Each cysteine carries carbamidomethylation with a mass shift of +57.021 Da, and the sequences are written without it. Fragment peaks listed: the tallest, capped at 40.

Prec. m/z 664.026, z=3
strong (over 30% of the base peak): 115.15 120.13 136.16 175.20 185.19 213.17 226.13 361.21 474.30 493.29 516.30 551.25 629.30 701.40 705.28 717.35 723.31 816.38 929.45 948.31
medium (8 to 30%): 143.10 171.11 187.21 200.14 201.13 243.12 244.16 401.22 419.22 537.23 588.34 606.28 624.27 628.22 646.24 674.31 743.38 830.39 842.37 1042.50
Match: (ac)-LDHESVPQLIDNLLSVR
Probability correct: 0.70
Measured neutral mass: 1989.056 Da
Fragment assignments: 175.20 (y1); 243.12 (a2); 361.21 (y3); 474.30 (y4); 537.23 (b4); 606.28 (b5-H2O or y16-H2O(3+)); 624.27 (b5); 701.40 (y6); 705.28 (b6-H2O); 723.31 (b6); 816.38 (y7); 929.45 (y8); 948.31 (b8); 1042.50 (y9)

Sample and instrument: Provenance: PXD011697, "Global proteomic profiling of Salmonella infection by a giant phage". The sample was prepared from Salmonella phage SPN3US. Recorded for this sample: material: cells; medium: M9CA medium with glucose. Enzyme: trypsin. For these measurements the instrument was Orbitrap Fusion Lumos. Fragment masses are of low resolution, good to about 0.5 m/z.